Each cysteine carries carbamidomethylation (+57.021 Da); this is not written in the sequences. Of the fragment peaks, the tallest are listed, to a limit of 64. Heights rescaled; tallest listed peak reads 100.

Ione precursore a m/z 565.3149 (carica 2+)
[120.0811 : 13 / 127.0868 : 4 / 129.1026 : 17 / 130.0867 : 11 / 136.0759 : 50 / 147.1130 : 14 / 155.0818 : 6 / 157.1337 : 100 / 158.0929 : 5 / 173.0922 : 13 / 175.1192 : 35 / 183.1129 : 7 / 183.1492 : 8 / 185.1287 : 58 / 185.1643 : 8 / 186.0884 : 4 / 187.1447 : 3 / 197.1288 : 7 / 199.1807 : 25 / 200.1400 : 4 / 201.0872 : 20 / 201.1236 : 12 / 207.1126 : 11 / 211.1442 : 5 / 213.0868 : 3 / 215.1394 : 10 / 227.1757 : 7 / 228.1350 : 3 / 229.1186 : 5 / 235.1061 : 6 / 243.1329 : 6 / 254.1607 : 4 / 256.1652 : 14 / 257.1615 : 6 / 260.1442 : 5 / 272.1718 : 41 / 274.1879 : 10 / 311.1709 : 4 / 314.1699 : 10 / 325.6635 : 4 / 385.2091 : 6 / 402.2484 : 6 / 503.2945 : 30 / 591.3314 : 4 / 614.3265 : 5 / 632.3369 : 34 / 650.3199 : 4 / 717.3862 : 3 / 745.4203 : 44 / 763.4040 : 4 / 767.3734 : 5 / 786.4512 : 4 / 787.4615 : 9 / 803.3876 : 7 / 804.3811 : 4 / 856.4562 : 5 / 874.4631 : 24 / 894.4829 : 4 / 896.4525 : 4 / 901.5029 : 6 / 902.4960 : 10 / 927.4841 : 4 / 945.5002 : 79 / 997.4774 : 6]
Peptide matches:
1) AIAELETQVR: almost certain, 99%
Elemental formula: C48H84N14O17 | Precursor mass error: +1.2 ppm | Intensity explained: 59% | Bond coverage: 8 of 9 | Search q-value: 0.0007 | Order taken from the database: A1-I2
Annotated peaks:
m/z 175.1192: y1
m/z 274.1879: y2
m/z 402.2484: y3
m/z 503.2945: y4
m/z 632.3369: y5
m/z 745.4203: y6
m/z 874.4631: y7
m/z 945.5002: y8
m/z 185.1287: b2
m/z 256.1652: b3
m/z 385.2091: b4
m/z 158.0929: y1-NH3
m/z 257.1615: y2-NH3
m/z 614.3265: y5-H2O
m/z 927.4841: y8-H2O
m/z 157.1337: a2
m/z 173.0922: int(AE-CO)
m/z 200.1400: int(QV-CO)
m/z 201.0872: int(AE)
m/z 215.1394: int(EL-CO)
m/z 228.1350: int(QV)
m/z 243.1329: int(EL)
m/z 314.1699: int(IAE)

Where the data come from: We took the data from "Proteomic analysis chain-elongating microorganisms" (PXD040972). Proteins were subjected to digestion with trypsin. Instrument: Q Exactive, HCD.